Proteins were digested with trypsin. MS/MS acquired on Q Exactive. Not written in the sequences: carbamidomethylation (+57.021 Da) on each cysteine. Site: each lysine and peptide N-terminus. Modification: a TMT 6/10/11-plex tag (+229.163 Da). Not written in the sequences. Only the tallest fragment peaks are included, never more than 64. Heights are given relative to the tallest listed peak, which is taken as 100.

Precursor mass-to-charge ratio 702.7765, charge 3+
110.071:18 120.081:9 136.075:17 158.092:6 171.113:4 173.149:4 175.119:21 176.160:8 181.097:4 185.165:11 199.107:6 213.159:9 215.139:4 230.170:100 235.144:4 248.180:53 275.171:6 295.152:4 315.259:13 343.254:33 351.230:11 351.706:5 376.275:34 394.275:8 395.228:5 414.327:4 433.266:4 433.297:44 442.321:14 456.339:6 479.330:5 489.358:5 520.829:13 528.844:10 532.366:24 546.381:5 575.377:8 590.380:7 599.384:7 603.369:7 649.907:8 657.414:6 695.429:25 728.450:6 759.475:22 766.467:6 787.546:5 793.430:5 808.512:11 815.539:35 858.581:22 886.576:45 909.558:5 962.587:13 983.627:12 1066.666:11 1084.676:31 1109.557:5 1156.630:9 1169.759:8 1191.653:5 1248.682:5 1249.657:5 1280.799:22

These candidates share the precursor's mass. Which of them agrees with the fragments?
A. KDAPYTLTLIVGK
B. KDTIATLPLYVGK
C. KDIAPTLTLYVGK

KDIAPTLTLYVGK, candidate C. Matching the b and y ions to the spectrum gives 3 for A, 6 for B and 12 for C.

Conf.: 99%
Assigned peaks: y1 376.275, y2 433.297, y3 532.366, y4 695.429, y5 808.512, y6 909.558, b3 815.539, b4 886.576, b5 983.627, b6 1084.676, b7 2+ 599.384, b8 2+ 649.907, b6-H2O 1066.666, b7-H2O 2+ 590.380, b8-H2O 1280.799, a3 787.546, a4 858.581, immonium Y 136.075, whole tag 230.170